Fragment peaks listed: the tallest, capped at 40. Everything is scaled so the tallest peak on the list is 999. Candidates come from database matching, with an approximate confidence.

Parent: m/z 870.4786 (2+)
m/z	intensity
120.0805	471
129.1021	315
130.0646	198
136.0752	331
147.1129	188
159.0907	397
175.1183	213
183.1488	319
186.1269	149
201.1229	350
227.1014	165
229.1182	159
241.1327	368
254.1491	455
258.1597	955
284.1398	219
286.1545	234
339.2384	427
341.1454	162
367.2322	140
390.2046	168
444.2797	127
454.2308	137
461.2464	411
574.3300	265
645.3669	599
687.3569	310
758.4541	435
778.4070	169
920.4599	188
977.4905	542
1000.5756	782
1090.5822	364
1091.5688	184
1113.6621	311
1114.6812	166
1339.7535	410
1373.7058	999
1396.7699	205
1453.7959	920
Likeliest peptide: VGPLPWLGPFTDEALK (probable, 90%)
PTMs: none | Calculated monoisotopic mass: 1738.9294 Da | Matched intensity: 33% | Bonds covered: 5 of 15 | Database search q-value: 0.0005 | Protein's organism: Nasonia vitripennis | Measured neutral mass: 1738.943 Da | Residues whose order the peaks leave open: V1-P3, P5-W6, G8-L15
Labelled peaks:
| m/z | ion |
|---|---|
| 120.08 | F immonium |
| 129.10 | a2 |
| 147.11 | y1 |
| 159.09 | W immonium |
| 254.15 | b3 |
| 339.24 | a4 |
| 367.23 | b4 |
| 687.36 | y12 2+ |
| 977.49 | y9 |
| 1090.58 | y10 |
| 1373.71 | y12 |
Likely also present: WVGGPEIELIAIATGGR (2+), giving y1 175.12, b2 286.15, y5 461.25, y6 574.33, y7 645.37, y8 758.45, y10 1000.58, y11 1113.66, y13 1339.75, y14 1396.77, y15 1453.80

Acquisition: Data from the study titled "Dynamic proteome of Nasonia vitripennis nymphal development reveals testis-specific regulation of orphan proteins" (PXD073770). organism=Nasonia vitripennis. Enzyme: trypsin. Tandem mass spectra were obtained on Q Exactive HF.